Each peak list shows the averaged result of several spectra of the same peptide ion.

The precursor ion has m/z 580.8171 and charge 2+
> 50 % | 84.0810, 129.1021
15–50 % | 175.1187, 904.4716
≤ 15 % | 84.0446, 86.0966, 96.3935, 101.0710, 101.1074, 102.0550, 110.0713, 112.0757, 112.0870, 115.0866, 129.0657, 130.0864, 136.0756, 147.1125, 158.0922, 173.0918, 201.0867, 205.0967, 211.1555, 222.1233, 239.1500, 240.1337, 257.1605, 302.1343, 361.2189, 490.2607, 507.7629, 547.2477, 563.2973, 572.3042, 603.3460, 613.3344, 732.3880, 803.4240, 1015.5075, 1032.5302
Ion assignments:
imm. E-H2O	84.0446
imm. K-NH3	84.0810
imm. L/I	86.0966
imm. Q	101.0710
a1	101.1074
imm. E	102.0550
imm. R-NH3	112.0870
y1-NH3	158.0922
y1	175.1187
b2-H2O	239.1500
b2-NH3	240.1337
b2	257.1605
int. TAE	302.1343
y3	361.2189
y4	490.2607
y9-H2O^2	507.7629
p-NH3^2	572.3042
y5	603.3460
y6	732.3880
y7	803.4240
y8	904.4716
y9-NH3	1015.5075
y9	1032.5302
Plausible peptides:
* KQTAEIESVR, 99%
Chemical formula: C48H85N15O18 | Monoisotopic mass: 1159.6197 Da | Matched intensity: 67% | Cleavages seen: 8 of 9

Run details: The sample material stems from Escherichia coli. Fragmented using HCD.